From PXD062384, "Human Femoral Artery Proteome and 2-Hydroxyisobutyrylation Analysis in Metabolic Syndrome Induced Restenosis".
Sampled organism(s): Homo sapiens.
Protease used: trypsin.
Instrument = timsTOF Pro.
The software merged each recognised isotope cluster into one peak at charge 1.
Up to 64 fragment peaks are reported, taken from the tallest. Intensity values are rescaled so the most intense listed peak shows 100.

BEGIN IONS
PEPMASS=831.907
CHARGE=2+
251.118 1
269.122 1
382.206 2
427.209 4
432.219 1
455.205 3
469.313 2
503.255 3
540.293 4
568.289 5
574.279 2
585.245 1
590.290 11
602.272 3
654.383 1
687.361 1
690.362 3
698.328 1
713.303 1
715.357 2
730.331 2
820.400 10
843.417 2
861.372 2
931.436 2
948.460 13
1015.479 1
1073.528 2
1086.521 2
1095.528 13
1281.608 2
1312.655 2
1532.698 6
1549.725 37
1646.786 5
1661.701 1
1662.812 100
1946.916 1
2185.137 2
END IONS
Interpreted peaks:
m/z 269.122: int. PGN
m/z 382.206: b4
m/z 432.219: y3
m/z 455.205: int. PGNW
m/z 503.255: y4
m/z 540.293: a5
m/z 568.289: b5
m/z 590.290: y5
m/z 602.272: int. PGNWF
m/z 687.361: a6
m/z 698.328: y11²⁺
m/z 715.357: b6
m/z 730.331: int. PGNWFQ
m/z 820.400: y7
m/z 843.417: b7
m/z 931.436: y8-NH3
m/z 948.460: y8
m/z 1073.528: b9
m/z 1095.528: y9
m/z 1281.608: y10
m/z 1532.698: y13-NH3
m/z 1549.725: y13
m/z 1662.812: prec
Candidate peptides:
1) IPGNWFQMVSAQER (99%)
Mods: none; Backbone bonds with an ion: 9 of 13; Protein: Filamin-C (FLNC, Q14315); Residues: 2160-2173; Organism: Homo sapiens